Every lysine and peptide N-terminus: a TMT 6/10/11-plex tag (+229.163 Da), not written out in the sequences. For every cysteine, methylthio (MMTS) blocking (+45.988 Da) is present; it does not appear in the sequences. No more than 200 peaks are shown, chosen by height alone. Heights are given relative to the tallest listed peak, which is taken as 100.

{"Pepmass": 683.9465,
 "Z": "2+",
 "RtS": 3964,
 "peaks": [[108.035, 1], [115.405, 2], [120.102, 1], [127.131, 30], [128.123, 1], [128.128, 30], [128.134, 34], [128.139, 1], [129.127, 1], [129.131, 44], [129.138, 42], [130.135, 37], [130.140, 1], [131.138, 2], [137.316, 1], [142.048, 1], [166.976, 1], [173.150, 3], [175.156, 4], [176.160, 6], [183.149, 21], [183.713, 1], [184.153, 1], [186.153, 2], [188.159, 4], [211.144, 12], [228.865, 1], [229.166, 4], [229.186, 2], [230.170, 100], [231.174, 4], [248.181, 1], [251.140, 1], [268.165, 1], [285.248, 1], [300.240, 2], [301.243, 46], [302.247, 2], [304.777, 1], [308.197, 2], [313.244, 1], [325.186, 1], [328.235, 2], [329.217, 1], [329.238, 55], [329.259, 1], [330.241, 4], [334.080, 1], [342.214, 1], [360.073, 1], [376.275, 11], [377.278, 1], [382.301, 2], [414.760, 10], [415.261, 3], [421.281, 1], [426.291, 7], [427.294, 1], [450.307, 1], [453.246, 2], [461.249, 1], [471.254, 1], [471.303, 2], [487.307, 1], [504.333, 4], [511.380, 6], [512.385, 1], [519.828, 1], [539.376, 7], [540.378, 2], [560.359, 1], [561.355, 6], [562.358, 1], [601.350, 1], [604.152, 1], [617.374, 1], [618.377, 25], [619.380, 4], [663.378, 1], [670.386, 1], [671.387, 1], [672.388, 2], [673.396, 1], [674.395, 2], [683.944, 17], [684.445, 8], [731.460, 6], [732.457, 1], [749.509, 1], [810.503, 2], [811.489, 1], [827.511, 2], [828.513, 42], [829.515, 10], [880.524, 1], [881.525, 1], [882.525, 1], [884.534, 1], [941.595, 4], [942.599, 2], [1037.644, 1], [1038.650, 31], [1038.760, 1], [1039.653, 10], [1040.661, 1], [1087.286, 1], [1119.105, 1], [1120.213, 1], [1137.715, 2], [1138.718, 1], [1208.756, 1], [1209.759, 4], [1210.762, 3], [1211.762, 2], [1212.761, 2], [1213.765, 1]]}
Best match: VPLPIGGQK
Certainty: near certain
Next best: none close
Calculated mass: 1365.8750 Da
Intensity explained: 89%
Protein: Alpha-sarcoglycan (SGCA, Q28686)
Peak identities:
  127.131 reporter
  128.123 reporter
  128.128 reporter
  128.134 reporter
  128.139 reporter
  129.127 reporter
  129.131 reporter
  129.138 reporter
  130.135 reporter
  130.140 reporter
  131.138 reporter
  183.149 internal-PL-CO
  184.153 internal-PL-CO iso1
  211.144 internal-PL
  230.170 cleaved tag
  231.174 cleaved tag iso1
  268.165 internal-PIG
  301.243 a1
  302.247 a1 iso1
  308.197 internal-PLP
  325.186 internal-PIGG
  329.238 b1
  330.241 b1 iso1
  376.275 y1
  377.278 y1 iso1
  414.760 y6 2+
  415.261 y6 2+ iso1
  421.281 internal-PLPI
  426.291 b2
  427.294 b2 iso1
  453.246 internal-PIGGQ
  471.303 y7 2+
  487.307 y2-NH3
  504.333 y2
  511.380 a3
  512.385 a3 iso1
  519.828 y8 2+
  539.376 b3
  540.378 b3 iso1
  561.355 y3
  562.358 y3 iso1
  601.350 y4-NH3
  618.377 y4
  619.380 y4 iso1
  683.944 prec 2+
  684.445 prec 2+ iso1
  731.460 y5
  732.457 y5 iso1
  749.509 b5
  811.489 y6-NH3
  828.513 y6
  829.515 y6 iso1
  941.595 y7
  942.599 y7 iso1
  1038.650 y8
  1039.653 y8 iso1
  1040.661 y8 iso2

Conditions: Sample species: Oryctolagus cuniculus. LV myocardium lysed in SDC/urea, TCEP/MMTS, acetone precipitation, Lys-C/trypsin digestion, TMT 10-plex labelling and pooling, high-pH reversed-phase fractionation, microflow (HALO C18, 1 mm) or nanoflow LC on Q Exactive Plus, positive mode MS2. Sample details: strain: New Zealand White; material: left ventricular myocardium; tmt channels: daunorubicin-treated and saline control, 3 animals each. The digesting enzyme was trypsin. MS/MS fragmentation: HCD.